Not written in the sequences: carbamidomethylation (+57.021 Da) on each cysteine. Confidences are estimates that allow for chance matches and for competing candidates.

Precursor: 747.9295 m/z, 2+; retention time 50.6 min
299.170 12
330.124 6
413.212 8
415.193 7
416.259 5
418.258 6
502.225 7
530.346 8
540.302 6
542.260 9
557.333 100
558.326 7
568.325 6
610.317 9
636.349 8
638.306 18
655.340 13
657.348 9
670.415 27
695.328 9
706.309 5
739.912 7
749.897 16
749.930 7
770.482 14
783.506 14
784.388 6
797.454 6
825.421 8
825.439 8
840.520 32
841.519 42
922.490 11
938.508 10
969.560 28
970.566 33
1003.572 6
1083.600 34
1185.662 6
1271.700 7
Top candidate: LGQINEGLIPVSVR
How sure: 99%
Modifications: none
Chemical formula: C66H115N19O20
Calculated monoisotopic mass: 1493.8566 Da
Precursor mass error: -8.1 ppm
Share of listed intensity explained: 61%
Bond coverage: 7 of 13
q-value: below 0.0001
Observed mass: 1493.844 Da
Residues whose order the peaks leave open: L1-Q3, P10-R14
Marked peaks: y5+ 557.333; y10+ 1083.600; y9+ isotope 970.566; y8+ 840.520; y9+ 969.560; y6+ 670.415; b6-NH3+ 638.306; y7+ 783.506; b6+ 655.340; b3+ 299.170; b9+ 938.508; b7-NH3+ 695.328; b8+ 825.439; int(GQIN) 413.212; y5-NH3+ 540.302

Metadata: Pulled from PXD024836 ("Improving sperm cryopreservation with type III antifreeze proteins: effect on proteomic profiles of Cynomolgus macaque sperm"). Sample details: organism: Macaca fascicularis; material: sperm. Protease used: trypsin. Which instrument? timsTOF Pro.